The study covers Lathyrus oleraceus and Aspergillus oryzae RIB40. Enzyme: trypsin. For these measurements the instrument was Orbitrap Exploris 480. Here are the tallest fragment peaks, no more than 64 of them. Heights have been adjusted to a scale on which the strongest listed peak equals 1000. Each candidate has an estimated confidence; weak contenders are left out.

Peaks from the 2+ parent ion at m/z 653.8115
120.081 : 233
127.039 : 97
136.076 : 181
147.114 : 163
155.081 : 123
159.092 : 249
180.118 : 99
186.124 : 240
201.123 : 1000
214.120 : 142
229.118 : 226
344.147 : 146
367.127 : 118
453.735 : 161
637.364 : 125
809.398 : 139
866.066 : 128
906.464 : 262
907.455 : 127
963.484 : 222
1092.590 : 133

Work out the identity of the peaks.
147.11 y1 +K; 637.36 y5; 809.40 y7 +GD; 906.46 y8 +P; 453.74 y8 2+; 963.48 y9 +G; 229.12 b2 +DL; 344.15 b3 +D; 201.12 a2; 155.08 internal GP; 136.08 immonium Y

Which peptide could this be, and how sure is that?
DLDGPGDDLYVK (99%)

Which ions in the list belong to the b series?
b2 and b3.

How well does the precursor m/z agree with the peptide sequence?
theoretical_mz=653.8117; error=-0.3 ppm.